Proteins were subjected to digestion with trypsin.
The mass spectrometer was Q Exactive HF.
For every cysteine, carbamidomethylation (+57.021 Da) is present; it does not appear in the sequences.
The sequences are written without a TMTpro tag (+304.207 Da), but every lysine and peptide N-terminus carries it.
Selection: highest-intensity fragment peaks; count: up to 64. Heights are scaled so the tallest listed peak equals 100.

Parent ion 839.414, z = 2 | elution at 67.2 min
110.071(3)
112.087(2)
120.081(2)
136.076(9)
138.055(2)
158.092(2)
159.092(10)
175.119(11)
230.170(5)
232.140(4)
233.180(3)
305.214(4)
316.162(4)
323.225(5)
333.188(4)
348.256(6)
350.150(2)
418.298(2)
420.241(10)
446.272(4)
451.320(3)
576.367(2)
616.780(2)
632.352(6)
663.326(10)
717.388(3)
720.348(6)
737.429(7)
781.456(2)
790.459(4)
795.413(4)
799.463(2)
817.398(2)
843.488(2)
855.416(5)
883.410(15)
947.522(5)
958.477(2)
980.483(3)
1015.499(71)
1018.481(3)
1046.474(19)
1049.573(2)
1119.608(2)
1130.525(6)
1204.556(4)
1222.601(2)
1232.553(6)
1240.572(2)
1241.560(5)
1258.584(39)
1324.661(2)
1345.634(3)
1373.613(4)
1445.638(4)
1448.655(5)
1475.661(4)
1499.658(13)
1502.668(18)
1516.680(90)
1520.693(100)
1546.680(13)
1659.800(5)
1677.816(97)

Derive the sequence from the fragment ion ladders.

The uncharged mass of the precursor at m/z 839.414 (2+) is 1676.813 Da.

y ladder from the C-terminus, baseline water + proton = 19.018:
y1 175.119: +156.101 = R
y2 232.140: +57.021 = G
y3 333.188: +101.048 = T
y4 446.272: +113.084 = L/I
y5 632.352: +186.080 = W
y6 795.413: +163.061 = Y
y7 958.477: +163.064 = Y
y8 1015.499: +57.022 = G
y9 1130.525: +115.026 = D
y10 1258.584: +128.059 = Q
Step from the last y ion to MH+: 419.24 = D with the terminal +304.21

b ions, from the N-terminus, starting at a proton (1.007):
b1 420.241: +419.234 = D with the terminal +304.21
b3 663.326: +243.085 = a gap consistent with D + Q, or E + N, or G + W
b4 720.348: +57.022 = G
b5 883.410: +163.062 = Y
b6 1046.474: +163.064 = Y
b7 1232.553: +186.079 = W
b8 1345.634: +113.081 = L/I
Whole peptide (MH+, less water) minus the last b ion: 314.18 = an unresolved gap

The match is DQDGYYWITGR (calculated mass 1676.812 Da). Caveat: nothing in these steps tells L from I.

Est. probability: 99%
Annotation:
  112.087 immonium R-NH3
  136.076 immonium Y
  158.092 y1-NH3
  159.092 immonium W
  175.119 y1
  232.140 y2
  305.214 intact tag
  316.162 y3-NH3
  333.188 y3
  420.241 b1
  446.272 y4
  632.352 y5
  663.326 b3
  720.348 b4
  795.413 y6
  855.416 a5
  883.410 b5
  958.477 y7
  1015.499 y8
  1018.481 a6
  1046.474 b6
  1130.525 y9
  1204.556 a7
  1232.553 b7
  1240.572 y10-H2O
  1241.560 y10-NH3
  1258.584 y10
  1345.634 b8
  1677.816 prec
Probably mixed in: RGTGGVDTAATGSVFDISNLDR/3 at m/z 838.44, with y6 717.388, b7 947.522, b9 1119.608, y11 1222.601